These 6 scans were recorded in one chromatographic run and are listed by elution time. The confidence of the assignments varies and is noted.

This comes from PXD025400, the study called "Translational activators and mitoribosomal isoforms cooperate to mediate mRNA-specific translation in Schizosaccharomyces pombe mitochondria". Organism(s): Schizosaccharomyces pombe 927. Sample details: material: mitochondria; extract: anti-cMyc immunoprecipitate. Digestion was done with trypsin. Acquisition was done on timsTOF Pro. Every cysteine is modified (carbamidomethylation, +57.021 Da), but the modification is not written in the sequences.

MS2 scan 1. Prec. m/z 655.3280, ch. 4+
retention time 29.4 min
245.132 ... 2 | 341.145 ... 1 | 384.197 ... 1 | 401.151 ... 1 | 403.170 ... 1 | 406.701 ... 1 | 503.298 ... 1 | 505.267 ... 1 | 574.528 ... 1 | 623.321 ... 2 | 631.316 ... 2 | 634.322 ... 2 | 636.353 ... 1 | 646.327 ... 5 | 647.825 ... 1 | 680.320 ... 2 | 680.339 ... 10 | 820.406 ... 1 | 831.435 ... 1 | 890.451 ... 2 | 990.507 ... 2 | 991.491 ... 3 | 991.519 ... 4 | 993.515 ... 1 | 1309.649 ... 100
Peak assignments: none
Ranked matches: no confident match

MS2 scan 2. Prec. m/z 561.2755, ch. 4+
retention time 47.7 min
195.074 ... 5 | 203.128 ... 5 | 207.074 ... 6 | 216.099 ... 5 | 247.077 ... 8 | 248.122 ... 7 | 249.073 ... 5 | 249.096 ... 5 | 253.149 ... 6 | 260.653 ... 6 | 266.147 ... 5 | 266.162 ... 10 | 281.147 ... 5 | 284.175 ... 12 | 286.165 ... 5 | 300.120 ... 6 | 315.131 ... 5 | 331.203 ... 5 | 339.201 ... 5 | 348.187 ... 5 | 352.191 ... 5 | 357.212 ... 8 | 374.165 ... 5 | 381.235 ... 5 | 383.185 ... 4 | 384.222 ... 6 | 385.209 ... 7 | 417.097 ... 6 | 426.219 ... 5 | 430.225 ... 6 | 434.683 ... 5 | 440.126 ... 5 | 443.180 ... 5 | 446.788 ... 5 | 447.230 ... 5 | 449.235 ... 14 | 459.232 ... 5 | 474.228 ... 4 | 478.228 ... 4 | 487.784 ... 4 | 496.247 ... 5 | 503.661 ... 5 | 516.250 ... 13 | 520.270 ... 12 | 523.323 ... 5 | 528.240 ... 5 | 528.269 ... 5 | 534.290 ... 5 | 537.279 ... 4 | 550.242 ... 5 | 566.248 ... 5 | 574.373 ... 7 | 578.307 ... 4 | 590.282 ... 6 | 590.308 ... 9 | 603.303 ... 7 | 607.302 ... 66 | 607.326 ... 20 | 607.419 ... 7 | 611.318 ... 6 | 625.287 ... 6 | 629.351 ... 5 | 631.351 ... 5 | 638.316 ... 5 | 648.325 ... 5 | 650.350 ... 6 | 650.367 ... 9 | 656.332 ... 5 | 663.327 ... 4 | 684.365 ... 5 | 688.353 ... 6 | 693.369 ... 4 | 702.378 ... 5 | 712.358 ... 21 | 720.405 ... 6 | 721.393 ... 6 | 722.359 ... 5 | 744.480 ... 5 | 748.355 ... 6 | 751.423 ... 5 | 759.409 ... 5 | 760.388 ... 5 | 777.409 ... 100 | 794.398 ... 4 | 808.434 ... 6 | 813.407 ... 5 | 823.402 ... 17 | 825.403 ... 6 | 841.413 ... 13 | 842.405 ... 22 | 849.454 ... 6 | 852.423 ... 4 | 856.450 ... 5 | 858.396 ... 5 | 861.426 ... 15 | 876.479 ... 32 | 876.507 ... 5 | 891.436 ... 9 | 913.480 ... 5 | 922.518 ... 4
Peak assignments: none
Ranked matches: no confident match
Seems to contain ions of: DMVGISATGSGK/2 at m/z 561.77, with b2 247.077, y4 348.187, y5 449.235, b5 516.250, y6 520.270, y7 607.302, y9 777.409, y10 876.479

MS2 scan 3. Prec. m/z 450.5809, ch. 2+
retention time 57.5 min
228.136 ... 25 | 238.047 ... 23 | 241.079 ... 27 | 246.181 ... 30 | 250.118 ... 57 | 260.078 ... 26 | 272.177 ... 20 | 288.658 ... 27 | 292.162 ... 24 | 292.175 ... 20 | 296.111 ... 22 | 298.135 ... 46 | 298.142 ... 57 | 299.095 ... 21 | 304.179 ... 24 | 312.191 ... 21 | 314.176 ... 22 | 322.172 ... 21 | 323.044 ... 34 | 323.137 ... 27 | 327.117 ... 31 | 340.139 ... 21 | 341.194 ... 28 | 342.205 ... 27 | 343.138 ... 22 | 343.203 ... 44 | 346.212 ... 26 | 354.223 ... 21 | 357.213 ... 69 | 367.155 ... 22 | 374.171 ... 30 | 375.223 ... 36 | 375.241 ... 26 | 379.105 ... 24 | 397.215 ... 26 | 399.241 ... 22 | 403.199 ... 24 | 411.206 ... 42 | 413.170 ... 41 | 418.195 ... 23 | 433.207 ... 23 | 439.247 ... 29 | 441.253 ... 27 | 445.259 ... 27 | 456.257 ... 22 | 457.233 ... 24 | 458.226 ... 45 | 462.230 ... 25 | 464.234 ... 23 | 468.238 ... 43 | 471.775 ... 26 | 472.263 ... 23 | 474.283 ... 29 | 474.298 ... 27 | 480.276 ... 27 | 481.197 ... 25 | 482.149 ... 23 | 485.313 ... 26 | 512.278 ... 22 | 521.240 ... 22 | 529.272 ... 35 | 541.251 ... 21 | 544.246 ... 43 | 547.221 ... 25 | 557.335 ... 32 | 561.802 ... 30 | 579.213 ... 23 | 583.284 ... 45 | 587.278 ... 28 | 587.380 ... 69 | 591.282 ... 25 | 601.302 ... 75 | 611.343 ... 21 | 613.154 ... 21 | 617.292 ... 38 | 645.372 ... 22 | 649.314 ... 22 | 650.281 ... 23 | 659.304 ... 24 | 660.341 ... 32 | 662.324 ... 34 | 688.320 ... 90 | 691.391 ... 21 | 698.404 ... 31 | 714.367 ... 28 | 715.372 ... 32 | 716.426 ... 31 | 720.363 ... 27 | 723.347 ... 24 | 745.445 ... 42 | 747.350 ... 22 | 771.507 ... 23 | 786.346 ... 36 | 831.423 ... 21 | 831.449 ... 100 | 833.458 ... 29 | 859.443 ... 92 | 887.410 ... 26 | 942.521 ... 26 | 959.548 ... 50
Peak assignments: none
Ranked matches: no peptide assigned

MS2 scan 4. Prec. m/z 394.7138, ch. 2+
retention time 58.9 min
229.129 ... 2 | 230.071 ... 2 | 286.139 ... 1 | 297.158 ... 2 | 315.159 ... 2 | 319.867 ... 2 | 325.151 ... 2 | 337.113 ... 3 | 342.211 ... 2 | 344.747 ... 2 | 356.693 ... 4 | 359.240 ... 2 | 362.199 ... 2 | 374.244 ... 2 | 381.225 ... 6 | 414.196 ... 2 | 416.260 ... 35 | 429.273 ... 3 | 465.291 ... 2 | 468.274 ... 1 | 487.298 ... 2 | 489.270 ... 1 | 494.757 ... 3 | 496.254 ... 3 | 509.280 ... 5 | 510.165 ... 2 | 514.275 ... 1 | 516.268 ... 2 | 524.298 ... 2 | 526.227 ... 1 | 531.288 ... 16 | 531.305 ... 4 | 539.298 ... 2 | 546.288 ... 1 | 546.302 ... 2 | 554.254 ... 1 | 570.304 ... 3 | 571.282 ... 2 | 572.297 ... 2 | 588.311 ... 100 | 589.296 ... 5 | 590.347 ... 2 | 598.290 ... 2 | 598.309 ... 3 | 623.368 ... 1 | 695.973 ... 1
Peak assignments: none
Ranked matches: unknown

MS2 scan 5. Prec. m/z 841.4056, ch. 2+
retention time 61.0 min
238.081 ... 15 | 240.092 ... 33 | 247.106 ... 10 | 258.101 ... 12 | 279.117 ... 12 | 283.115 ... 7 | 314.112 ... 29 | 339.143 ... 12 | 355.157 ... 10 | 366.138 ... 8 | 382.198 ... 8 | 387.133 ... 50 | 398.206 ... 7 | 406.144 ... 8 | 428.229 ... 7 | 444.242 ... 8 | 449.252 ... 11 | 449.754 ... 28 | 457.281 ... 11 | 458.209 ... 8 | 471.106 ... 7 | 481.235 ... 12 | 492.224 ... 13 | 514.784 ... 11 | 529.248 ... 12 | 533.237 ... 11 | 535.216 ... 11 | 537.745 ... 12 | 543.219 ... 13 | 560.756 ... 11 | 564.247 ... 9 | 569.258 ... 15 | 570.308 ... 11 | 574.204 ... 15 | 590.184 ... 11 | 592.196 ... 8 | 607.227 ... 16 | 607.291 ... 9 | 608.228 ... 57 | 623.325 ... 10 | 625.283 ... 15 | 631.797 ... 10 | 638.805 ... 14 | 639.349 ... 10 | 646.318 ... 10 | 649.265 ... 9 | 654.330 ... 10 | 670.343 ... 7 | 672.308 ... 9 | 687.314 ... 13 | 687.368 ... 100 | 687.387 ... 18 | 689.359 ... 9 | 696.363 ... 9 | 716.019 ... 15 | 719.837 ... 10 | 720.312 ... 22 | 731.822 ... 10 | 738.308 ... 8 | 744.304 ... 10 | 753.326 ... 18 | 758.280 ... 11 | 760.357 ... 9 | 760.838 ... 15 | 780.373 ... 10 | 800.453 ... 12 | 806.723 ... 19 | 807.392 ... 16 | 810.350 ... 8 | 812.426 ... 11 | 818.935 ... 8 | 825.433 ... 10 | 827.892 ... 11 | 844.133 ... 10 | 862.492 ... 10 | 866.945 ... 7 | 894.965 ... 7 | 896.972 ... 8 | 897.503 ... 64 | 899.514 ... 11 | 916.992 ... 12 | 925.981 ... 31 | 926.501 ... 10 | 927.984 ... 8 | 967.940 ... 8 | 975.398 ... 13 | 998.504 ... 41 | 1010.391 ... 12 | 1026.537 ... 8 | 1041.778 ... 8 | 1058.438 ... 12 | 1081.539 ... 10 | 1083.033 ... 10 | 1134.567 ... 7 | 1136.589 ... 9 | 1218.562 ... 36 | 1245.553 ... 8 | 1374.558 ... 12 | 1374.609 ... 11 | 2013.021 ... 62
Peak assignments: none
Ranked matches: not identified

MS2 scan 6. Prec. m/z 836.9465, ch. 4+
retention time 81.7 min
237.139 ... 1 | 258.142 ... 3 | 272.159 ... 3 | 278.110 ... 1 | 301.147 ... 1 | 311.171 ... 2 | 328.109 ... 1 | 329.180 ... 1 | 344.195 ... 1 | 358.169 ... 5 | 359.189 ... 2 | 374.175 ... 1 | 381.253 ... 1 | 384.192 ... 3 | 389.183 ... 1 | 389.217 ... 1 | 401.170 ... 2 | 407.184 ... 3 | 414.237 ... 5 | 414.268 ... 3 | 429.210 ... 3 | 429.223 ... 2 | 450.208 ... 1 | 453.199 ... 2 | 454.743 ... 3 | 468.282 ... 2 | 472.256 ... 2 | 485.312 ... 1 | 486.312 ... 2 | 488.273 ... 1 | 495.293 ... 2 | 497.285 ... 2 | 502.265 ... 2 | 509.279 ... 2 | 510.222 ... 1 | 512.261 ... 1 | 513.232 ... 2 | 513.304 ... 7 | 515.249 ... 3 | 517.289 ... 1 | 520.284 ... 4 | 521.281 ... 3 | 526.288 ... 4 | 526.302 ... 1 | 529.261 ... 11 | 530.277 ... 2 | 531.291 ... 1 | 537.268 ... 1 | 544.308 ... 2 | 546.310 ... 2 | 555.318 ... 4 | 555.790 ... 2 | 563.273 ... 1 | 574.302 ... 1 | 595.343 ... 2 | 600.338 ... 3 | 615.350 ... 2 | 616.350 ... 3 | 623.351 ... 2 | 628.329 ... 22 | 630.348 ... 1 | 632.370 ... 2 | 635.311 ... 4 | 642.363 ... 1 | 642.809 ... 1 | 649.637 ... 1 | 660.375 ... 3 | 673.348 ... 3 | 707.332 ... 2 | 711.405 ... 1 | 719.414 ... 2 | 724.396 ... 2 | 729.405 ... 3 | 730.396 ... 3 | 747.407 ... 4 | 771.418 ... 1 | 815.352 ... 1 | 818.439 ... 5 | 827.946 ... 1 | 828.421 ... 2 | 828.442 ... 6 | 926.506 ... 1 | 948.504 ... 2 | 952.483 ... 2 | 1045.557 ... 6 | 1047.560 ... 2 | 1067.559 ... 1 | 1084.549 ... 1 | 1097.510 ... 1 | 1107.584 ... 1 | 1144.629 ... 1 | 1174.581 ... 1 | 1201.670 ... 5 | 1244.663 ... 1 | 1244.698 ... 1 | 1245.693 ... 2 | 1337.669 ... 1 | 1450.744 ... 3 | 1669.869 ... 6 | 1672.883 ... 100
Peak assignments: none
Ranked matches: unknown
Seems to contain ions of: KGDIDVPLSLDLMEK/2 at m/z 836.95, with b4 414.237, b5 529.261, b6 628.329, y5 635.311, y8 948.504, y9 1045.557, y10 1144.629